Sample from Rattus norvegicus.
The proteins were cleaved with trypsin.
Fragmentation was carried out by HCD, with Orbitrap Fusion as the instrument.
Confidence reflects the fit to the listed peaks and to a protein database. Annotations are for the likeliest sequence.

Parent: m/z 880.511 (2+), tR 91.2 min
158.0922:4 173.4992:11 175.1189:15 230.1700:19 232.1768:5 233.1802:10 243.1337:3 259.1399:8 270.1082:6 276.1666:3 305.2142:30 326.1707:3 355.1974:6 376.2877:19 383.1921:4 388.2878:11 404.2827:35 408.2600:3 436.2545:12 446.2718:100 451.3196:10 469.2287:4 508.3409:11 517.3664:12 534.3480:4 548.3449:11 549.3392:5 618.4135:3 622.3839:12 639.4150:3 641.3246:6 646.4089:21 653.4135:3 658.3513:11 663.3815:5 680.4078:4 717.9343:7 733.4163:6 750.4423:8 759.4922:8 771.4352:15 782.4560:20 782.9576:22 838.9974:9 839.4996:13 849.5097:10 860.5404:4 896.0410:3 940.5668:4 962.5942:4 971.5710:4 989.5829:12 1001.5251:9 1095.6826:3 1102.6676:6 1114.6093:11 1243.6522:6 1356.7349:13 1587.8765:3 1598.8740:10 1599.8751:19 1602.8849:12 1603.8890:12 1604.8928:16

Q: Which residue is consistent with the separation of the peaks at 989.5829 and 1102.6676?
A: The distance between the peaks is 113.0847, which fits the residue mass of leucine or isoleucine (L/I), 113.0841.

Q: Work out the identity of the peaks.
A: y1+ +R (175.1189), y2+ +T (276.1666), y4+ +GI (446.2718), y6+ +PD (658.3513), y7+ +L (771.4352), y9+ +TE (1001.5251), y10+ +I (1114.6093), y11+ +E (1243.6522), y12+ +L (1356.7349), b1+ +[+304.2071]-V (404.2827), b2+ +L (517.3664), b3+ +E (646.4089), b4+ +I (759.4922), b5+ +T (860.5404), b6+ +E (989.5829), b7+ +L (1102.6676), y1-NH3+ (158.0922), y2-NH3+ (259.1399), y6-NH3+ (641.3246), b6-H2O+ (971.5710), a1+ (376.2877), a3+ (618.4135), int LE (243.1337), int PDG (270.1082), int LPD (326.1707), int LPDG (383.1921), intact tag (305.2142)

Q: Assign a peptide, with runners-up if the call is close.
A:
* [+304.2071]-VLEITELPDGITR | 0.99

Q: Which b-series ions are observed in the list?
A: b1, b2, b3, b4, b5, b6 and b7.